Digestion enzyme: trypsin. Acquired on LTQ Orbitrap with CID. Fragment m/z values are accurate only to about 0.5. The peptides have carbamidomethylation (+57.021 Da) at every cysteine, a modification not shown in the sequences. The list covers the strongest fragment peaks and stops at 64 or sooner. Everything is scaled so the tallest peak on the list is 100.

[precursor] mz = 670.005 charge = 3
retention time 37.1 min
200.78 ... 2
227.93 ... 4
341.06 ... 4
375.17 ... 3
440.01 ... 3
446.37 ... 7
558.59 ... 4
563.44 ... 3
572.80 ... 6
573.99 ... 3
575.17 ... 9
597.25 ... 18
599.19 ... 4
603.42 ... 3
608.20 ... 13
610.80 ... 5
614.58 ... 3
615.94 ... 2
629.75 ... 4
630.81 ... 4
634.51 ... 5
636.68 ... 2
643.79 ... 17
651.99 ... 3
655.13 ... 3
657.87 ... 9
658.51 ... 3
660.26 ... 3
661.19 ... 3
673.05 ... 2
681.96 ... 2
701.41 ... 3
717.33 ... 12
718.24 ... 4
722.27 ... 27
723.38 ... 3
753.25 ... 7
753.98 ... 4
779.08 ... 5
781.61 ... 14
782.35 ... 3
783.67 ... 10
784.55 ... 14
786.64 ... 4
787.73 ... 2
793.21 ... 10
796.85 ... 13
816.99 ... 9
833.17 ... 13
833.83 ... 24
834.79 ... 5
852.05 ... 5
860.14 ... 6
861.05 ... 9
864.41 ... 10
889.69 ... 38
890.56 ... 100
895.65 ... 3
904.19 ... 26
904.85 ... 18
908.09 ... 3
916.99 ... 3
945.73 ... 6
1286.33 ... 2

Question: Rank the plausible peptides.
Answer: AESQSAVDEKVAAFEASIR (confident)

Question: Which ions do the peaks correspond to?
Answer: y3 375.17, y4 446.37, b11^2 572.80, y5 575.17, b12^2 608.20, y11^2 610.80, b13^2 643.79, b7-18 655.13, b14^2 717.33, y6 722.27, y6 13C 723.38, y14^2 753.25, b15^2 781.61, y7 793.21, y15^2 796.85, y16^2 or b17^2 861.05, y8 864.41, y17^2 904.19